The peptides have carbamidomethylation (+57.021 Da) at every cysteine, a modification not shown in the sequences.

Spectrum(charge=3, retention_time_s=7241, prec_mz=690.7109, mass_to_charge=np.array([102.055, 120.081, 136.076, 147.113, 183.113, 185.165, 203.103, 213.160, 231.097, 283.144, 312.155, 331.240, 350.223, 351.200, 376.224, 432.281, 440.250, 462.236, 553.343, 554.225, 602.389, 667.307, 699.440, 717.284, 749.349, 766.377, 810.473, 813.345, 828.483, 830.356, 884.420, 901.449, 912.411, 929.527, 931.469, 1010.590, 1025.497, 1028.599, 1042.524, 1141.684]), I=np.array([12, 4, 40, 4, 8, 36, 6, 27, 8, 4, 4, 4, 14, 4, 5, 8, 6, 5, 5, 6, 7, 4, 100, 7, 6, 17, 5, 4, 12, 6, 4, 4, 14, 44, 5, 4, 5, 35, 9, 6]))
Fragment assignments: 147.11 [y1], 432.28 [y4], 602.39 [y6], 699.44 [y7], 350.22 [y7++], 828.48 [y8], 929.53 [y9], 1028.60 [y10], 1141.68 [y11], 213.16 [b2], 376.22 [b3], 766.38 [b6], 1042.52 [b8], 810.47 [y8-H2O], 1010.59 [y10-H2O], 749.35 [b6-NH3], 912.41 [b7-NH3], 1025.50 [b8-NH3], 185.17 [a2], 203.10 [internal-TE-CO], 231.10 [internal-TE], 440.25 [internal-PGLTA], 554.23 [internal-YFEN], 102.06 [immonium E], 120.08 [immonium F], 136.08 [immonium Y]
First choice: VLYFENYIVTEPGLTALK [confident]
Modifications: none
Matched intensity: 87%
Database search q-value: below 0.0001
Residues the ladder does not order: V1-L2, F4-N6, G13-L14, T15-L17

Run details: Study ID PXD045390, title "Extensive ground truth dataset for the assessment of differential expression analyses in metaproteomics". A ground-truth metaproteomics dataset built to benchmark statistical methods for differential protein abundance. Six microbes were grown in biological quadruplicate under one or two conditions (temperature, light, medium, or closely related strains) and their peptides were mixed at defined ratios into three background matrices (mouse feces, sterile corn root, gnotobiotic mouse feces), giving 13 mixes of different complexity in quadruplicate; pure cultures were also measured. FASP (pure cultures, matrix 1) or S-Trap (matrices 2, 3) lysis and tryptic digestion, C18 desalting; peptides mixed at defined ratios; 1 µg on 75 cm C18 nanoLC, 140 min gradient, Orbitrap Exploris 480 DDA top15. Proteolytic enzyme: trypsin. How were the spectra acquired? On Orbitrap Exploris 480, using HCD.